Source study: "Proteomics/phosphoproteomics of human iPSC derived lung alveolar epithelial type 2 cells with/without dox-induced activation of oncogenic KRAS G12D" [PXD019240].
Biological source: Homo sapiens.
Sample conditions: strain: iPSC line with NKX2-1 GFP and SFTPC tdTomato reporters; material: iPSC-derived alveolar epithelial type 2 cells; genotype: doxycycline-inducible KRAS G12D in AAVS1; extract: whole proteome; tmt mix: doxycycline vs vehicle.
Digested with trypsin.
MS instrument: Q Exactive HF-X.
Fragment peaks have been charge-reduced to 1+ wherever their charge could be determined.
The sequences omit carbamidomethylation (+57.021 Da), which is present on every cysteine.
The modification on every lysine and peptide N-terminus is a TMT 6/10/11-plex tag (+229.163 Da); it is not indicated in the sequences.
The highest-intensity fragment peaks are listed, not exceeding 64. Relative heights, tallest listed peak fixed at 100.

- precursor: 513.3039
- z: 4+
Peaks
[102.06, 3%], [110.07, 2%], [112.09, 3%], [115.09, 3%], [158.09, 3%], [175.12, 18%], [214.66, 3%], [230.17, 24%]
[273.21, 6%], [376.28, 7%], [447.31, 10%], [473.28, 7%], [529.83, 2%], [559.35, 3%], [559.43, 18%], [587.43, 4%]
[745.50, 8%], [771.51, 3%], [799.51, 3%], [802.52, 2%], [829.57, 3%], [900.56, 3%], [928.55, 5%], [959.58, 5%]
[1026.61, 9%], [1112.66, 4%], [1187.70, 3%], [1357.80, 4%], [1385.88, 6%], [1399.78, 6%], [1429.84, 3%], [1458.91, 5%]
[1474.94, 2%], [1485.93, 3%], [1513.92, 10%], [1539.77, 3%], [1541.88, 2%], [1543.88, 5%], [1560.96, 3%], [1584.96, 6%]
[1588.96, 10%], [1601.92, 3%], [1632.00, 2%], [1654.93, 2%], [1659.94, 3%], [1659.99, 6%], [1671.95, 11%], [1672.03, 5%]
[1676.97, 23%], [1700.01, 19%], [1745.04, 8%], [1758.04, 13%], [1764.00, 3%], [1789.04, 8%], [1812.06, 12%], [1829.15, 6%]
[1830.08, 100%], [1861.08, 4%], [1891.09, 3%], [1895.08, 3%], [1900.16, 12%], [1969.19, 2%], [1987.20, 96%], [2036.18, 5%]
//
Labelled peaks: 102.06 [Imm-E], 112.09 [Imm-R-NH3], 158.09 [y1-NH3], 175.12 [y1], 230.17 [whole tag], 473.28 [y4], 529.83 [y7(2+)], 559.43 [a1], 587.43 [b1], 799.51 [b3-CH4SO], 928.55 [b4-CH4SO], 959.58 [y6], 1187.70 [y8], 1399.78 [y10-CH4SO], 1513.92 [b7-CH4SO], 1584.96 [b8-CH4SO]
Peptide: KM(ox)EEVKEANIR
Match probability: 0.90
Modifications: oxidation on M2
Chemical formula: C80[13C]12H159N20[15N]3O26S
Monoisotopic mass: 2049.1861 Da
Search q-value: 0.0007
Source protein: Poly [ADP-ribose] polymerase 1 (PARP1, P09874)
Organism: Homo sapiens